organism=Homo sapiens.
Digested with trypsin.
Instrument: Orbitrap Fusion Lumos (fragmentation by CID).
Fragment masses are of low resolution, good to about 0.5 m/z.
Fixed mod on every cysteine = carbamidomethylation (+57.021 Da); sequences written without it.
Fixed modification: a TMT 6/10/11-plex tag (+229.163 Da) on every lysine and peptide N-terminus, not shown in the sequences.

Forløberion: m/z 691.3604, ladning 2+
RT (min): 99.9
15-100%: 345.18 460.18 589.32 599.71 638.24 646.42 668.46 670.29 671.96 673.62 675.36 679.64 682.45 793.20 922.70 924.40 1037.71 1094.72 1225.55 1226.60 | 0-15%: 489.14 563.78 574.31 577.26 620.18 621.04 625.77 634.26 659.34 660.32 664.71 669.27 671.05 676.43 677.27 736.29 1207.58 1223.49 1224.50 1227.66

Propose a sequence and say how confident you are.
  DDWFMLGLR - 99%

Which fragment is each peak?
y_7 at 922.70, b_2 at 460.18, y_8 at 1037.71, prec-18^2 at 682.45, b_7 at 1094.72, b_5 at 924.40, b_4 at 793.20, y_5 at 589.32, y_3 or b_1 at 345.18, b_3 at 646.42, b_8 at 1207.58, y_6 at 736.29

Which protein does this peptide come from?
Sex hormone-binding globulin (SHBG, P04278), residues 93 to 101.